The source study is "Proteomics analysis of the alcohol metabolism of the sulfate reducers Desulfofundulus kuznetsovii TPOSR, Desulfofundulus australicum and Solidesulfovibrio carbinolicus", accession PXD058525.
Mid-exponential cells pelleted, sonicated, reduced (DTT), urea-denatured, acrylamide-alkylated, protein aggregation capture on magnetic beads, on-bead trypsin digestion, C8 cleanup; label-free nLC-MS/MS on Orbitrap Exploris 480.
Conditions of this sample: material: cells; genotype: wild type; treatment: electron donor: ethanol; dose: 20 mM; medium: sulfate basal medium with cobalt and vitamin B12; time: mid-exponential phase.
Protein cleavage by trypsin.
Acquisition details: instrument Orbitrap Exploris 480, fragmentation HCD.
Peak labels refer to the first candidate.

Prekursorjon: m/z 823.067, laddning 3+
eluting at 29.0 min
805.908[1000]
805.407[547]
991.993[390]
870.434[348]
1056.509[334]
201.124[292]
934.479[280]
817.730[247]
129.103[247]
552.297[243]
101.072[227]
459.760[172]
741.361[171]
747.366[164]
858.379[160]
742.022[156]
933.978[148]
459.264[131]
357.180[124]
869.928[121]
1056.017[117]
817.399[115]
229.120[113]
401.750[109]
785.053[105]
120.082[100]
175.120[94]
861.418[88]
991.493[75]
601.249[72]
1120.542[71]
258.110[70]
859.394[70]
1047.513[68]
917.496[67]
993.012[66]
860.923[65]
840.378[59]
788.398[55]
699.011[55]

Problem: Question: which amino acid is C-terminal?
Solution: Arginine, symbol R.

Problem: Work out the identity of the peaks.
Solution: 175.120 (y1) | 401.750 (y7²⁺) | 459.264 (y8²⁺) | 552.297 (y10²⁺) | 805.407 (y14²⁺) | 869.928 (y15²⁺) | 933.978 (y16²⁺) | 991.493 (y17²⁺) | 1056.017 (y18²⁺) | 229.120 (b2) | 357.180 (b3) | 601.249 (b5) | 860.923 (y15-H2O²⁺) | 861.418 (y15-NH3²⁺) | 840.378 (b7-H2O) | 201.124 (a2) | 817.399 (precursor-NH3³⁺) | 101.072 (imm Q) | 120.082 (imm F) | 805.908 (y14²⁺ isotope) | 817.730 (precursor-NH3³⁺ isotope) | 934.479 (y16²⁺ isotope)

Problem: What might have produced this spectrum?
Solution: {"DLQEDKEPFFDADDTVRASLR": "very high"}

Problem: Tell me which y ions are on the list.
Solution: y1, y7, y8, y10, y14, y15, y16, y17 and y18.

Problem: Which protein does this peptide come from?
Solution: Argininosuccinate lyase (argH, A0A4V0YQY8, Solidesulfovibrio carbinolicus), residues 321 to 341.